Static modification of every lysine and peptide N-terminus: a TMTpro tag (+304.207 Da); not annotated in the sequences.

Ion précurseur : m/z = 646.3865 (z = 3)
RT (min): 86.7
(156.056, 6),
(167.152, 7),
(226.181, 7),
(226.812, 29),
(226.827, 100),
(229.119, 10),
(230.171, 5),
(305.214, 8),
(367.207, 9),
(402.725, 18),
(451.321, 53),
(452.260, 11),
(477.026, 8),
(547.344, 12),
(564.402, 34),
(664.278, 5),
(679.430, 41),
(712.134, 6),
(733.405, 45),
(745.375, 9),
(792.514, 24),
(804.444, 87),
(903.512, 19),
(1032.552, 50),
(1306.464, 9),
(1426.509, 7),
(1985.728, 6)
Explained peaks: 229.12 internal VE | 305.21 intact tag | 451.32 y1+ | 547.34 b2+ | 564.40 y2+ | 679.43 y3+ | 733.41 b4+ | 792.51 y4+ | 804.44 b5+ | 903.51 b6+ | 1032.55 b7+
Candidate sequences:
1. ELGEAVEIIDLK: very strong
PTMs: only the fixed ones
Elemental formula: C75[13C]14H151N15[15N]4O27
Monoisotopic mass: 1936.1378 Da
Error: -0.1 ppm
Matched intensity: 61%
Source protein: Putative flavoprotein (Bd1997, Q6MLL1)
Protein's organism: Bdellovibrio bacteriovorus
Measured neutral mass: 1936.138 Da

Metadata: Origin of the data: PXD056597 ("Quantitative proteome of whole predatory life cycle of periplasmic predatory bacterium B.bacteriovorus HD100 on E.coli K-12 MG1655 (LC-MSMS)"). organism=Bdellovibrio bacteriovorus HD100. Sample conditions: strain: HD100 and K-12 MG1655; material: cell pellet; genotype: wild type; medium: Ca/HEPES buffer. The digesting enzyme was trypsin. Recorded on Orbitrap Fusion Lumos.